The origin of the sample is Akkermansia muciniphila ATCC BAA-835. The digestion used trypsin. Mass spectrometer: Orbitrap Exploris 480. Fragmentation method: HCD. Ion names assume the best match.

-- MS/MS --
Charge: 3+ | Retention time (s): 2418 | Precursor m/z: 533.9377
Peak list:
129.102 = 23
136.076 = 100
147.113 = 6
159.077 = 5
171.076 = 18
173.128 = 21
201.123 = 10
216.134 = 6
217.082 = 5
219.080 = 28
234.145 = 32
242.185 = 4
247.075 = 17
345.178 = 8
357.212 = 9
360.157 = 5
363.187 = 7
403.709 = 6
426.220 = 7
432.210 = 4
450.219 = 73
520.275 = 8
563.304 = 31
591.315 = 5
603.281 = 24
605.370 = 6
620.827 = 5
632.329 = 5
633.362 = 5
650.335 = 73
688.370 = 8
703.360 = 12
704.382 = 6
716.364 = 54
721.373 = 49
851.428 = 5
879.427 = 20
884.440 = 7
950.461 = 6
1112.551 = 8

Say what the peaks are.
mz,ion
147.113,y1
234.145,y2
363.187,y3
450.219,y4
563.304,y5
650.335,y6
721.373,y7
884.440,y8
1112.551,y10
620.827,y11++
247.075,b2
360.157,b3
603.281,b5
716.364,b6
879.427,b7
950.461,b8
129.102,y1-H2O
216.134,y2-H2O
345.178,y3-H2O
432.210,y4-H2O
632.329,y6-H2O
703.360,y7-H2O
219.080,a2
688.370,a6
851.428,a7
159.077,AS internal
173.128,SI-CO internal
201.123,SI internal
217.082,SE internal
242.185,LK internal
357.212,LKD internal
520.275,KDLY internal
136.076,imm Y

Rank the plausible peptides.
DMLKDLYASISESK (99%)

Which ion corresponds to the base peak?
m/z: 136.076 | Ion: imm Y | Description: the immonium ion of tyrosine